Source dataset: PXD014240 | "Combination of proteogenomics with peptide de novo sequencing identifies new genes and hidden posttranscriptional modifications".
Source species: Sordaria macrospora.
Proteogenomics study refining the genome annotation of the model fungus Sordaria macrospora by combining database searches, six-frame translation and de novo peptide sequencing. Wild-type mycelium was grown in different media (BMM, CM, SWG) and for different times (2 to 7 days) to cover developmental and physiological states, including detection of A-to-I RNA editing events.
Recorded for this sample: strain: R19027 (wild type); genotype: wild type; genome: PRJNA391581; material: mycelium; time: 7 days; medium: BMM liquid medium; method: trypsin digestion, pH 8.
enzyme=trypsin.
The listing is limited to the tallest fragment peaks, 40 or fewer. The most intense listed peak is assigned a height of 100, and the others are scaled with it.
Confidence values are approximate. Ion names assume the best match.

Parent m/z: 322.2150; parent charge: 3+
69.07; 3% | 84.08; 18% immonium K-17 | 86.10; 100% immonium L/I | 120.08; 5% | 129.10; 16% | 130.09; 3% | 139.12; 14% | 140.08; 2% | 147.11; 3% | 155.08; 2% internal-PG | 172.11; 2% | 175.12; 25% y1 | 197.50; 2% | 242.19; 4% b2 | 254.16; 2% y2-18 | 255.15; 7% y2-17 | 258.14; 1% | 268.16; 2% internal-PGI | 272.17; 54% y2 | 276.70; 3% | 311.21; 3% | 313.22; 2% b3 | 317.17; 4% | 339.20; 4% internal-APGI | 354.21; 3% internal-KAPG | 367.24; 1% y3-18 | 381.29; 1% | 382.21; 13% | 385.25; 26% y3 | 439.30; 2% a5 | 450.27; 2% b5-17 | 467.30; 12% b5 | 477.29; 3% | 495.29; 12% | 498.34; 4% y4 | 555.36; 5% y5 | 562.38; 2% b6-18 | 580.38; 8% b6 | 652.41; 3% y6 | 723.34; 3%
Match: LKAPGILPR [near certain]
Modified residues: none
Elemental formula: C45H81N13O10
Calculated monoisotopic mass: 963.6229 Da
Precursor mass error: +0.2 ppm
Matched intensity: 75%
Cleavages seen: 7 of 8
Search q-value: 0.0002
Protein match: ATP synthase subunit alpha (SMACR_05959, A0A8S8ZW40)
Residues: 172-180
Protein's organism: Sordaria macrospora